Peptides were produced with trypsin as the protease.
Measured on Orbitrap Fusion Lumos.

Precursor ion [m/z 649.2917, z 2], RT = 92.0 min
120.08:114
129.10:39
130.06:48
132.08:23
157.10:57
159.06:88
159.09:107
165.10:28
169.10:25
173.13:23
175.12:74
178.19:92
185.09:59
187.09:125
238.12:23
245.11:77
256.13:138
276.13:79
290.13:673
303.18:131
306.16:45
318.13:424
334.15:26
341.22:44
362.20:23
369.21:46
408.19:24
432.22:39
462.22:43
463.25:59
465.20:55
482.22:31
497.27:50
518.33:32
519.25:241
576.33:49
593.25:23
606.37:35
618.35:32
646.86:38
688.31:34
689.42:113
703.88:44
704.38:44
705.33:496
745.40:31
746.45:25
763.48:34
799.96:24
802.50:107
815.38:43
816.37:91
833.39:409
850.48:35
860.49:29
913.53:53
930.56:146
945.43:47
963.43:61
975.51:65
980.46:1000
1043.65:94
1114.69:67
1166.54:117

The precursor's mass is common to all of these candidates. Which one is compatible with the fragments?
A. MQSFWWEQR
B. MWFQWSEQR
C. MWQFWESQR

B fits best. Counting the matched b and y ions gives 4 for A, 11 for B and 8 for C.

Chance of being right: 99%
Peak annotations: 120.08 [immonium F], 159.09 [immonium W], 175.12 [y1], 276.13 [internal FQ], 290.13 [a2], 303.18 [y2], 306.16 [internal WF-CO], 318.13 [b2], 334.15 [internal WF], 408.19 [y6-H2O^2], 432.22 [y3], 462.22 [internal WFQ], 465.20 [b3], 482.22 [y7-NH3^2], 519.25 [y4], 593.25 [b4], 688.31 [y5-NH3], 705.33 [y5], 815.38 [y6-H2O], 816.37 [y6-NH3], 833.39 [y6], 963.43 [y7-NH3], 980.46 [y7], 1166.54 [y8]
Further peaks fit a co-eluting peptide: SPALQILLTNTK [z=2] - 185.09 [b2], 256.13 [b3], 362.20 [y3], 369.21 [b4], 463.25 [y4], 497.27 [b5], 576.33 [y5], 689.42 [y6], 802.50 [y7], 930.56 [y8], 1043.65 [y9], 1114.69 [y10]